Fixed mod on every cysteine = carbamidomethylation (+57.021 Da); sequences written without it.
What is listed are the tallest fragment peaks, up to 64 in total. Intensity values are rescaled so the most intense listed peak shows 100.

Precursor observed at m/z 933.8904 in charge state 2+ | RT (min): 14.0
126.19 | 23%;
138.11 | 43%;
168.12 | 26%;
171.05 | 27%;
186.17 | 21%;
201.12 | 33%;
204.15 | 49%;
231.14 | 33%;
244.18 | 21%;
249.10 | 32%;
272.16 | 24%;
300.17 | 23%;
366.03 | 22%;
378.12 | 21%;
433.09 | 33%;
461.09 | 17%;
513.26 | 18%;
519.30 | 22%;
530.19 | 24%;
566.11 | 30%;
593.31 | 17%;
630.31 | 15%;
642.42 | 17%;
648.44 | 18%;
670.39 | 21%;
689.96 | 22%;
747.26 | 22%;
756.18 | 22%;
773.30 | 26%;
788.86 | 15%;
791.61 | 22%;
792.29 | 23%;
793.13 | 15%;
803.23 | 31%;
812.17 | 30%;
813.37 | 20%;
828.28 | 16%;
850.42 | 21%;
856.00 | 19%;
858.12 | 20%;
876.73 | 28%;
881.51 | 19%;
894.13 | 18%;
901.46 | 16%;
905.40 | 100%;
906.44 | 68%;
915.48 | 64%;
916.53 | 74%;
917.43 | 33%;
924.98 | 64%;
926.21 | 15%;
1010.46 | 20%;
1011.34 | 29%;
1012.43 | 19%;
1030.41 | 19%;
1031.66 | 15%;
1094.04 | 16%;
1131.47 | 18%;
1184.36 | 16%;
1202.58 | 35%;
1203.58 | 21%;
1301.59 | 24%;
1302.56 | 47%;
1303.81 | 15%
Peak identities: y2 +DD (249.10), y3 +E (378.12), y5 +ST (566.11), b2 +AE (201.12), b3 +A (272.16), b5 +EE (530.19), b7 +NE (773.30), b8 +K (901.46), b9 +E (1030.41), b10 +T (1131.47), b11 +A (1202.58), b12 +V (1301.59), a3 (244.18), precursor-H2O^2 (924.98), b11 isotope (1203.58)
Putative IDs: {"AEAEENEKETAVSTEDD": "near certain, 99%"}
Monoisotopic mass: 1865.7650 Da | Source protein: SPARC-like protein 1 (SPARCL1, Q14515) | Order not shown by the fragments: A1-E2, N6-E7, S13-T14

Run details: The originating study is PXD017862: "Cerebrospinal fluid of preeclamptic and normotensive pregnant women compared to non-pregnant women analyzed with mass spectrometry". Organism(s): Homo sapiens. Conditions of this sample: material: cerebrospinal fluid. Digestion enzyme: trypsin. Instrument = Orbitrap Fusion Lumos; fragmentation = HCD. The fragment scans are low resolution (about ±0.5 m/z).